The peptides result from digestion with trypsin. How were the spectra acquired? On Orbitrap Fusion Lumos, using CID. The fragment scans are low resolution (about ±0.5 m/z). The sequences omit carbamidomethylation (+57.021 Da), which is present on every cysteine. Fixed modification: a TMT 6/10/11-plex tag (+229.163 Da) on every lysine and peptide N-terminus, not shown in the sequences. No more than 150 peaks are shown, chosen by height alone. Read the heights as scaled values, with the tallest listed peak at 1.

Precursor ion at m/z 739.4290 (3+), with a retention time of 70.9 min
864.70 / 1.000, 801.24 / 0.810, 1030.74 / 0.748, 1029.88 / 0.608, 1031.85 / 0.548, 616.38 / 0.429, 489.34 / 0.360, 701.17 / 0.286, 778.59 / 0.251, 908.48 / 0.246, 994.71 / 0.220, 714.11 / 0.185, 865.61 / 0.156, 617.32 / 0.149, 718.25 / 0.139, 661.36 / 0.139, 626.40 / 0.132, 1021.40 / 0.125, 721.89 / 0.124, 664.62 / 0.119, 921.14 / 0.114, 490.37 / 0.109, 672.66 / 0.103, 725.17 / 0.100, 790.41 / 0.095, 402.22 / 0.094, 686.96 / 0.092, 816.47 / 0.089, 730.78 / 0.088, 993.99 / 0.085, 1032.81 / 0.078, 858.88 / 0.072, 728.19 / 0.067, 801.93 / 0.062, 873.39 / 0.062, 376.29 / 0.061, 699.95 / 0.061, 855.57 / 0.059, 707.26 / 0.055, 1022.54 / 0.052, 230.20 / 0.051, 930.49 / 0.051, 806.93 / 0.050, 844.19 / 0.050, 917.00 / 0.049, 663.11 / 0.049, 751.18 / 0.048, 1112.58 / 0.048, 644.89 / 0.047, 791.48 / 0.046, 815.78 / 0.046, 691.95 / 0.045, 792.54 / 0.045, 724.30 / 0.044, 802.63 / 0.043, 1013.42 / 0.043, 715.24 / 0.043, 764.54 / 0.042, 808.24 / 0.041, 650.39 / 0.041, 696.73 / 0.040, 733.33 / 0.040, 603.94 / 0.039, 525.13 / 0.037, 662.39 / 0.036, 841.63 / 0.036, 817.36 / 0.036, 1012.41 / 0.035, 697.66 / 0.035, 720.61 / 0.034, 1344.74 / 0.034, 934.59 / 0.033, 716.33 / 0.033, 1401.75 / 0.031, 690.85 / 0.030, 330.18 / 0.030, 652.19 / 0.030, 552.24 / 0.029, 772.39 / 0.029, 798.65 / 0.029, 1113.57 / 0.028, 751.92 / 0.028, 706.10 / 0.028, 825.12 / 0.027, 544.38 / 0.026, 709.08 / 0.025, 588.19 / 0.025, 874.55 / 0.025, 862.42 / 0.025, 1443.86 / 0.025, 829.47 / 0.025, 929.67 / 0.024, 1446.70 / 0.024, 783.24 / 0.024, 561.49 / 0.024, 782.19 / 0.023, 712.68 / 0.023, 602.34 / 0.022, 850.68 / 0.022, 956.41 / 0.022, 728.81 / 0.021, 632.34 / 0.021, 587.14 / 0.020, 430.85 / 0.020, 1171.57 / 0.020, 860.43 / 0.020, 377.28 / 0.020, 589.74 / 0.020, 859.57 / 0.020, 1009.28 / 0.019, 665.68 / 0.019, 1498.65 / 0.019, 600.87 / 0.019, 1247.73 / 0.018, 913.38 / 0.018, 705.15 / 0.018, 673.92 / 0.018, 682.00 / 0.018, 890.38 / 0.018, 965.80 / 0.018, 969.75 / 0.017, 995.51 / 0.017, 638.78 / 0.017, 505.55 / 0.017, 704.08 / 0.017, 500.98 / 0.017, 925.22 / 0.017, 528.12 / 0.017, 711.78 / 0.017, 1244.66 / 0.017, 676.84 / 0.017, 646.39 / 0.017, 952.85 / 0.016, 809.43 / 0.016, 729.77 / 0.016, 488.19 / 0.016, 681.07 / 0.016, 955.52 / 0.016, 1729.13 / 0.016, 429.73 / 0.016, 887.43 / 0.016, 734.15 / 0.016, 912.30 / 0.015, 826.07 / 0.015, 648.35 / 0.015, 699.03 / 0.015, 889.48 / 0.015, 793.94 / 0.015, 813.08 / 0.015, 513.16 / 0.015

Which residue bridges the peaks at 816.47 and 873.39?
Peak-to-peak difference 56.92; matches glycine (G), residue mass 57.02.

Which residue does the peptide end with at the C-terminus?
K (lysine).

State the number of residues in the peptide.
15 residues in total.

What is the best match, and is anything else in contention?
GDVDVTGPKVEGDLK 0.99

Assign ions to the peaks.
864.70 b13^2, 801.24 y11^2, 616.38 b4, 489.34 y2, 701.17 y9^2, 778.59 b11^2, 908.48 y13^2, 714.11 b10^2, 617.32 b4 13C, 661.36 y4, 664.62 b9^2, 921.14 b14^2, 490.37 y2 13C, 672.66 y8^2, 790.41 y5, 402.22 b2, 816.47 b6, 873.39 b7, 376.29 y1, 806.93 b12^2, 791.48 y5 13C, 662.39 y4 13C, 817.36 b6 13C, 772.39 y5-H2O, 874.55 b7 13C, 377.28 y1 13C

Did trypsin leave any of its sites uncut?
Number missed: 1, directly after K9.

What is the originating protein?
Neuroblast differentiation-associated protein AHNAK (AHNAK, Q09666), residues 2851 to 2865.